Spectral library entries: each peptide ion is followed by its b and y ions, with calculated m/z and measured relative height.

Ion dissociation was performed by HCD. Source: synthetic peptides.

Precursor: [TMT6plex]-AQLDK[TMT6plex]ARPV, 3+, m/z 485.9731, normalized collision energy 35
<peaks>
[118.086, 2] [y1],
[215.139, 68] [y2],
[301.207, 15] [b1],
[371.240, 3] [y3],
[400.271, 100] [y5^2],
[429.266, 33] [b2],
[442.277, 9] [y4],
[457.785, 8] [y6^2],
[507.821, 42] [b5^2],
[514.327, 7] [y7^2],
[542.350, 12] [b3],
[543.340, 41] [b6^2],
[578.356, 15] [y8^2],
[621.390, 7] [b7^2],
[657.377, 59] [b4],
[914.562, 4] [y6]
</peaks>

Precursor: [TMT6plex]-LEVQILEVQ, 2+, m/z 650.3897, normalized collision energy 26
<peaks>
[147.076, 38] [y1],
[246.145, 32] [y2],
[375.187, 3] [y3],
[472.297, 2] [b2],
[488.271, 3] [y4],
[571.365, 6] [b3],
[699.424, 42] [b4],
[812.508, 79] [b5],
[925.592, 34] [b6],
[1054.635, 100] [b7],
[1153.703, 39] [b8]
</peaks>

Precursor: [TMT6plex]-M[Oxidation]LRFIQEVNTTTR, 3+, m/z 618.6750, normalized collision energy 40
<peaks>
[175.119, 100] [y1],
[276.167, 16] [y2],
[323.699, 5] [b3^2],
[377.214, 22] [y3],
[453.775, 4] [b5^2],
[478.262, 20] [y4],
[490.290, 5] [b2],
[517.805, 6] [b6^2],
[582.326, 19] [b7^2],
[592.305, 53] [y5],
[631.860, 6] [b8^2],
[682.868, 22] [y11^2],
[688.882, 8] [b9^2],
[691.373, 60] [y6],
[739.410, 36] [y12^2],
[789.929, 2] [b11^2],
[820.416, 48] [y7],
[948.474, 50] [y8],
[1061.559, 21] [y9],
[1208.627, 24] [y10],
[1477.803, 1] [b10]
</peaks>